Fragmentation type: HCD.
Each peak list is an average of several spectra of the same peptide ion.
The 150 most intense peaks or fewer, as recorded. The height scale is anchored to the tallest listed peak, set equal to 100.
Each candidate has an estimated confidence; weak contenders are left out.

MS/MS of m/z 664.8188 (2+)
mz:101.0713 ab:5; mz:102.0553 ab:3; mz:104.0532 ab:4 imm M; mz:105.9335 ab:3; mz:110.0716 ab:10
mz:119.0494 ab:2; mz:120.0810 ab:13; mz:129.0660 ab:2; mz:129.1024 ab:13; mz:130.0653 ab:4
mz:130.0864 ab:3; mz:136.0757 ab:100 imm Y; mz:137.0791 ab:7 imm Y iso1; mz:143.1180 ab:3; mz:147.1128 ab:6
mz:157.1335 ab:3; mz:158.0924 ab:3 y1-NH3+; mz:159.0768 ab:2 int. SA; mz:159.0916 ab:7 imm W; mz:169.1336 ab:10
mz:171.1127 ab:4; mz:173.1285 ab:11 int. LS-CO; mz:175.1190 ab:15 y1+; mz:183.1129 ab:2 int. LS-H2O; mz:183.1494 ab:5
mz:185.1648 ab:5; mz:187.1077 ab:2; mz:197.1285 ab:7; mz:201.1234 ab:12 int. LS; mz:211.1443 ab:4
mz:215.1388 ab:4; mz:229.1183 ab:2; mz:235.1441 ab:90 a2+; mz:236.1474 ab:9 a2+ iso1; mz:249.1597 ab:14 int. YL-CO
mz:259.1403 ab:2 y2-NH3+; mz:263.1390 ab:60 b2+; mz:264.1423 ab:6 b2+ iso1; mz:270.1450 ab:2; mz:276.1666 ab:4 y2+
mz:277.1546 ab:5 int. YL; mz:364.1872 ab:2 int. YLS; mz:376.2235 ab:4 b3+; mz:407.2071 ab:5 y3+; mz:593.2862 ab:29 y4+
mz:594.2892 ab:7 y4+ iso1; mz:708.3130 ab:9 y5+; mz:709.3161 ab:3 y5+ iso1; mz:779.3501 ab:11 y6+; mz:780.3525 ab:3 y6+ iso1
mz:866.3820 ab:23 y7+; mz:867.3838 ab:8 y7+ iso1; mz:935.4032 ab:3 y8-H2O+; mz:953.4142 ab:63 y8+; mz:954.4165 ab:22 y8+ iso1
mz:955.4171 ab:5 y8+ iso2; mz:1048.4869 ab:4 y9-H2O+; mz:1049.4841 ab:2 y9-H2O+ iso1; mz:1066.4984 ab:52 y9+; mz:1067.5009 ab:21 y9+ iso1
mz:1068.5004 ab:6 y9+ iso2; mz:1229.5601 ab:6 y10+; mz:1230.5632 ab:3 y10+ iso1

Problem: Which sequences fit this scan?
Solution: VYLSSADWMTR 0.99

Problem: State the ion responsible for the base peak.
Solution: The peak at m/z 136.0757 comes from imm Y, that is, the immonium ion of tyrosine.

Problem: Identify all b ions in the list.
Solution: b2 and b3.

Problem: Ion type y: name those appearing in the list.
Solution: y1, y2, y3, y4, y5, y6, y7, y8, y9 and y10.

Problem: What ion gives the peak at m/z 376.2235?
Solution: m/z 376.2235 corresponds to b3+, i.e. the first 3 residues (VYL), charge 1+.